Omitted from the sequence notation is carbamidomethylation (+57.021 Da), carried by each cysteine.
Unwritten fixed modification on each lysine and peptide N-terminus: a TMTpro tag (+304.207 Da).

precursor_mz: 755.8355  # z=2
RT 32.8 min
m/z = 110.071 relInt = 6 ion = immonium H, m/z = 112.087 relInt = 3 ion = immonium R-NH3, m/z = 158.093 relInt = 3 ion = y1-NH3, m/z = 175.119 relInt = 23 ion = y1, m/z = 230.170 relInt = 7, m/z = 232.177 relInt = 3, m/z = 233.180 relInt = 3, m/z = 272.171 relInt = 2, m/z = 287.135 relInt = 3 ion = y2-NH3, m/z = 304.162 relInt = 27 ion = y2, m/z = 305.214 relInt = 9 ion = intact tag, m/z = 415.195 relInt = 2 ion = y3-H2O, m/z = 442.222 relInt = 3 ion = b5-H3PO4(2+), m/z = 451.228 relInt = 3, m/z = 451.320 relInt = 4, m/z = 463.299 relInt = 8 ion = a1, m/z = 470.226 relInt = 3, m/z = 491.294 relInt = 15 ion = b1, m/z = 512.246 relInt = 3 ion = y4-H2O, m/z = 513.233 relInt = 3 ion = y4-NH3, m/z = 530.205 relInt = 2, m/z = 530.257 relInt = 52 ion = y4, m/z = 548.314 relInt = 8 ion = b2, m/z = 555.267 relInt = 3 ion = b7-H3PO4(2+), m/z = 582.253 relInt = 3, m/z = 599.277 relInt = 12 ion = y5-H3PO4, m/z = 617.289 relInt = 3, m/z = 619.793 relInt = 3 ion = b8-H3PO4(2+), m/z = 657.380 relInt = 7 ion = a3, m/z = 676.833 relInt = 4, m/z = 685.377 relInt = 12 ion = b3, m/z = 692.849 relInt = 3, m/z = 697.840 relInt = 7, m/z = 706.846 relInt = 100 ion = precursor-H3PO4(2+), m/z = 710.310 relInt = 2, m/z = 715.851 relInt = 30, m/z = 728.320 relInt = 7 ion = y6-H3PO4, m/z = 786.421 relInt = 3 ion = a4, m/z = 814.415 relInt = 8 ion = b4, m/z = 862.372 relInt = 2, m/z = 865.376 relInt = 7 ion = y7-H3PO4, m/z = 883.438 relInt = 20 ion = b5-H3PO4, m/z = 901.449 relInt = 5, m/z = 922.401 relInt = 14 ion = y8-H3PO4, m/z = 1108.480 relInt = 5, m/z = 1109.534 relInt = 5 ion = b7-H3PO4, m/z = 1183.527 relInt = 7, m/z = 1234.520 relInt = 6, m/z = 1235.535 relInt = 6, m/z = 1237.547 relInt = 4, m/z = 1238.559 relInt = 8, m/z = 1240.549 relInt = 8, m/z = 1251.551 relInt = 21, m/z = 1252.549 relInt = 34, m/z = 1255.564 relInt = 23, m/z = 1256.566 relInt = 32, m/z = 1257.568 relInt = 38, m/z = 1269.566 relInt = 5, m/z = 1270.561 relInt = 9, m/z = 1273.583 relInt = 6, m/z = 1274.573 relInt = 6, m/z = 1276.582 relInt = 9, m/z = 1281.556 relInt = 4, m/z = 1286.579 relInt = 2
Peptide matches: {"WGHES(+79.97)PEER": "99%"}
Modifications: phosphorylation on S5
Calculated monoisotopic mass: 1509.6574 Da
Error: -0.6 ppm
Intensity explained: 53%
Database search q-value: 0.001
Species: Homo sapiens
Observed mass: 1509.656 Da
Specificity: one end was not made by the enzyme
Residues the ladder does not order: P6-E7

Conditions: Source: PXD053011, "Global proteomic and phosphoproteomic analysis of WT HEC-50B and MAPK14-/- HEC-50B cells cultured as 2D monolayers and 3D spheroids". The sample comes from Homo sapiens. CSK lysis, reduction/alkylation, LysC/trypsin digestion, TMTpro 16plex labelling, pooling, high pH reversed-phase fractionation, Fe-NTA phosphopeptide enrichment; nanoLC on Aurora C18, 100 min gradient, Orbitrap Exploris 480 turboTMTpro, HCD. Digestion of the proteins employed trypsin. Fragmentation: HCD; instrument: Orbitrap Exploris 480.